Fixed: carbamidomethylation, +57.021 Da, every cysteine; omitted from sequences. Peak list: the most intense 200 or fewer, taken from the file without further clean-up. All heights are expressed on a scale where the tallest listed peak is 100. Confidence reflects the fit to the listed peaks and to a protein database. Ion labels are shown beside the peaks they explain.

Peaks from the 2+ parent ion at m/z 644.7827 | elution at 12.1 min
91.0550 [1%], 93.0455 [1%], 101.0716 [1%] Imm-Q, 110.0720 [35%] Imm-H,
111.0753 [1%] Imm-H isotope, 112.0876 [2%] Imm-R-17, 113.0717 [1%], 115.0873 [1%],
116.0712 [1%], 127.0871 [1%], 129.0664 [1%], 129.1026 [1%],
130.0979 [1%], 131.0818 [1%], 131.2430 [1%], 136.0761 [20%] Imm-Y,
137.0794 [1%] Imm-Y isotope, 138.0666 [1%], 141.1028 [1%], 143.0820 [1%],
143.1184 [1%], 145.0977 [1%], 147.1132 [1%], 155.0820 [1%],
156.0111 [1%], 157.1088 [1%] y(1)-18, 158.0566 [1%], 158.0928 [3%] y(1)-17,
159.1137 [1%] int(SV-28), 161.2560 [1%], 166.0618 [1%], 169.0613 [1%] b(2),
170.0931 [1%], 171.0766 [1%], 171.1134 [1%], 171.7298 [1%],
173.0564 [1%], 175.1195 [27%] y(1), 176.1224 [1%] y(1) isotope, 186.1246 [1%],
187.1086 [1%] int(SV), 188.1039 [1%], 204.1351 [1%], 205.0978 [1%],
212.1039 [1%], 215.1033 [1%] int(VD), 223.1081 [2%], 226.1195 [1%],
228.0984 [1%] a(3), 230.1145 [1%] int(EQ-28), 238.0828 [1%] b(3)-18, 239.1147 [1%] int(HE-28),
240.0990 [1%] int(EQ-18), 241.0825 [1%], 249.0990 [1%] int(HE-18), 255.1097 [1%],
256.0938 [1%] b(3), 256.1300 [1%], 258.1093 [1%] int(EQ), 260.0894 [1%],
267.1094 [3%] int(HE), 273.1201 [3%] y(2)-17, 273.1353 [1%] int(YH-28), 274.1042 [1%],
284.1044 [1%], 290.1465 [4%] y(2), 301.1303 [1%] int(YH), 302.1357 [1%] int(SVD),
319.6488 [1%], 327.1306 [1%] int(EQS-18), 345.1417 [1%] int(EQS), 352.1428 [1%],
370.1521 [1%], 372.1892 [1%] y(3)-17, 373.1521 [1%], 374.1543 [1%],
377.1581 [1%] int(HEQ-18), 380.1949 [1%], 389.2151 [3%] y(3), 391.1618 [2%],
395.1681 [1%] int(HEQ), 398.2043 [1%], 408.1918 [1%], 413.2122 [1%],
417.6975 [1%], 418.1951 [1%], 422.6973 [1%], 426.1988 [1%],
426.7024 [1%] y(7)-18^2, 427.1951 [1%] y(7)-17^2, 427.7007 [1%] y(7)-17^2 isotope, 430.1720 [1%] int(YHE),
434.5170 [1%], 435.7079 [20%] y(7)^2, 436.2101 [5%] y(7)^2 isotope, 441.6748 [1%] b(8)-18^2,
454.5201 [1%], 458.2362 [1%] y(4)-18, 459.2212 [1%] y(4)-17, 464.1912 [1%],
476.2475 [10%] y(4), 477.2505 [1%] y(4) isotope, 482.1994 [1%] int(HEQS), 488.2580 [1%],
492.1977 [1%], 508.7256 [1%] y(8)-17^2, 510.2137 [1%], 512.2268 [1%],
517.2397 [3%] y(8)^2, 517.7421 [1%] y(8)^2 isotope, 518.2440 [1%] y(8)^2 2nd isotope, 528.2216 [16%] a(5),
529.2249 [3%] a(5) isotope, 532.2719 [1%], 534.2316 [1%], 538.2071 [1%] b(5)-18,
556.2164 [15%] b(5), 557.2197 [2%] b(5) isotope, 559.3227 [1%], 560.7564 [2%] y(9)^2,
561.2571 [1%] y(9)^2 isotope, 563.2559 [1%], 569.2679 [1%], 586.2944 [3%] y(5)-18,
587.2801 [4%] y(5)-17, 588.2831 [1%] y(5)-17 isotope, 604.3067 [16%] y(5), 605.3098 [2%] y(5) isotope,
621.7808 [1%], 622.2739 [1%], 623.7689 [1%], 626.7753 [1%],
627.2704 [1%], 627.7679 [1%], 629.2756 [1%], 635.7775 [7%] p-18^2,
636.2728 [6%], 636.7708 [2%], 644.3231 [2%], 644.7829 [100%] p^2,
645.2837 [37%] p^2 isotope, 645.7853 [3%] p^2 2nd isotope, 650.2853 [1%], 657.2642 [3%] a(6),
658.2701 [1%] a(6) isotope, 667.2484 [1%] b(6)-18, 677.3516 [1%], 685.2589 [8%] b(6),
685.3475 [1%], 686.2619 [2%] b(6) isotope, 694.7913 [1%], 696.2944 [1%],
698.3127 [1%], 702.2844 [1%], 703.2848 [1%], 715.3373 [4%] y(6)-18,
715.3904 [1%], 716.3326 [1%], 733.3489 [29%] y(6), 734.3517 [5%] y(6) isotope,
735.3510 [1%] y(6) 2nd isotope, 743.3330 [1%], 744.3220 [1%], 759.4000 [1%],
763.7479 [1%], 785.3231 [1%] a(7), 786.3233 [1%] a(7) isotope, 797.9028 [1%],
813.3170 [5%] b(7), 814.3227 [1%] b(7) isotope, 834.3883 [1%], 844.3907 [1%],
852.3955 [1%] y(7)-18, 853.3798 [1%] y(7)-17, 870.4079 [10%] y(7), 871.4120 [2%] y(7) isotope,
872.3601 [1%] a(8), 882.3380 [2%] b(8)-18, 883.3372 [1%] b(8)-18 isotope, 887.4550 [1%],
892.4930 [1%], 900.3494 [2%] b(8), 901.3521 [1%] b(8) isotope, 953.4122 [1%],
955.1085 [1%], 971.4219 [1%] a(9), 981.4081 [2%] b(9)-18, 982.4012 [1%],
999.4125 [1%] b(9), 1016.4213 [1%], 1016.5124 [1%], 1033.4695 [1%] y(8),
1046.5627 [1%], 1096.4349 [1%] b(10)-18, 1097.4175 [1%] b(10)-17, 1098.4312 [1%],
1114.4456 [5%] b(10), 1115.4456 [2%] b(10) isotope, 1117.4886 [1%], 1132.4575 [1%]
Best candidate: (-17.03)-QGSYHEQSVDR
Match confidence: 99%
Not ruled out: n/a
Formula: C53H77N17O21; Theoretical neutral mass: 1287.5480 Da; Precursor error: +2.2 ppm; Share of listed intensity explained: 88%; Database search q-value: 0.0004; From protein: Filaggrin (FLG, P20930); Protein's organism: Homo sapiens

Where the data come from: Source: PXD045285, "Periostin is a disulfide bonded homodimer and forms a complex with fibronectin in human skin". Species of origin: Homo sapiens. Enzyme: trypsin. Recorded with HCD fragmentation (instrument: Orbitrap Eclipse).